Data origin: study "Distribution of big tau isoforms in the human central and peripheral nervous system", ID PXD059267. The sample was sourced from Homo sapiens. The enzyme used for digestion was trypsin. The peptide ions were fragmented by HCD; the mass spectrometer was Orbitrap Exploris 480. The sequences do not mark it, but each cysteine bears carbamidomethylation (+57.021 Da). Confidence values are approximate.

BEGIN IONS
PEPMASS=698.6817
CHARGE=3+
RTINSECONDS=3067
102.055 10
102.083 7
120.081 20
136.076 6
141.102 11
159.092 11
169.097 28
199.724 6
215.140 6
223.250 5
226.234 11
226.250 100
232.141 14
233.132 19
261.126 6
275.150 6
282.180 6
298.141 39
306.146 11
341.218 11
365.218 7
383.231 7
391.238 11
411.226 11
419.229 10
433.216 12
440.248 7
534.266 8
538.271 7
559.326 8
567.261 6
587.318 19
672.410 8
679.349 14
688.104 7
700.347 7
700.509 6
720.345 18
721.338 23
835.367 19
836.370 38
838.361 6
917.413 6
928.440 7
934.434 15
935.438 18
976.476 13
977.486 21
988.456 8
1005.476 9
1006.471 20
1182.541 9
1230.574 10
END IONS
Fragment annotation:
- y(2), 232.141
- y(4), 433.216
- y(5), 534.266
- y(6), 720.345
- y(7), 835.367
- y(8), 934.434
- y(9), 1005.476
- b(2), 261.126
- b(6), 679.349
- b(9), 976.476
- y(8)-17, 917.413
- y(9)-17, 988.456
- y(11)-17, 1230.574
- a(2), 233.132
- internal-LPA, 282.180
- internal-PAE, 298.141
- internal-TGF, 306.146
- internal-LPAE, 411.226
- internal-ITGF, 419.229
- Imm-E, 102.055
- Imm-F, 120.081
- Imm-W, 159.092
ID: M(ox)ITGFLPAEIAVDWTSNGR
Confidence: 99%
Mods: oxidation on M1
Precursor mass error: -0.9 ppm
Explained intensity: 40%
Bond coverage: 10 of 18
Precursor neutral mass: 2093.023 Da
Order not shown by the fragments: M1-I2, T3-L6, P7-E9, S16-N17, G18-R19